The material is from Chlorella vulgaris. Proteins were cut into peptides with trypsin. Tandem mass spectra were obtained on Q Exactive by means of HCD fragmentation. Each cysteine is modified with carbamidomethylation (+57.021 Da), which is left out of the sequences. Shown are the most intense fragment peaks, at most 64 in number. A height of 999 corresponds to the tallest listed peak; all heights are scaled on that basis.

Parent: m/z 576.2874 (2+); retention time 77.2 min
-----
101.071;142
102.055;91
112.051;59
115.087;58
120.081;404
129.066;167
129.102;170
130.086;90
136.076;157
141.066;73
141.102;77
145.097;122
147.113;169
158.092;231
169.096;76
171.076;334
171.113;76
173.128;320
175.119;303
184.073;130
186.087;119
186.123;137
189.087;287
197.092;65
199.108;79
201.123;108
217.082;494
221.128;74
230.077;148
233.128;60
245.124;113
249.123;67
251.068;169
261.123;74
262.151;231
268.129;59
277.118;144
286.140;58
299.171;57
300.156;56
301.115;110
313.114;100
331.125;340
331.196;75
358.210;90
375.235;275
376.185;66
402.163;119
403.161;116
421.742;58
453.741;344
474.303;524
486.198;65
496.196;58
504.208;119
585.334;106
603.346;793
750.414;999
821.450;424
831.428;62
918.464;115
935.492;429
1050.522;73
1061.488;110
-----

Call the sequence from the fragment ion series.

Neutral precursor mass: 1150.560 Da, from m/z 576.2874 at charge 2+.

y ladder (C-terminus first), start = water + proton (19.018):
y1 175.119: +156.101 = R
y2 262.151: +87.032 = S
y3 375.235: +113.084 = L/I
y4 474.303: +99.068 = V
y5 603.346: +129.043 = E
y6 750.414: +147.068 = F
y7 821.450: +71.036 = A
y8 935.492: +114.042 = N
y9 1050.522: +115.030 = D
Beyond the last y ion, up to the whole peptide (MH+): 101.05 = T

Beginning at a proton (1.007), read the b ions from the N-terminus:
b2 217.082: +216.075 = a gap, perhaps D + T, or E + S
b3 331.125: +114.043 = N
b4 402.163: +71.038 = A

Result: TDNAFEVLSR, 1150.562 Da (calculated). The ladders do not distinguish L from I.

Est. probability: 99%
What each peak is: y1 at 175.119; y2 at 262.151; y3 at 375.235; y4 at 474.303; y5 at 603.346; y6 at 750.414; y7 at 821.450; y8 at 935.492; y9 at 1050.522; b2 at 217.082; b3 at 331.125; b4 at 402.163; y1-NH3 at 158.092; y2-NH3 at 245.124; y3-NH3 at 358.210; y5-H2O at 585.334; y8-NH3 at 918.464; b3-H2O at 313.114; a2 at 189.087; internal LS-CO at 173.128; internal NA at 186.087; internal LS at 201.123; internal DN at 230.077; internal FE-CO at 249.123; internal FE at 277.118; internal DNA at 301.115; internal FEV at 376.185; immonium E at 102.055; immonium F at 120.081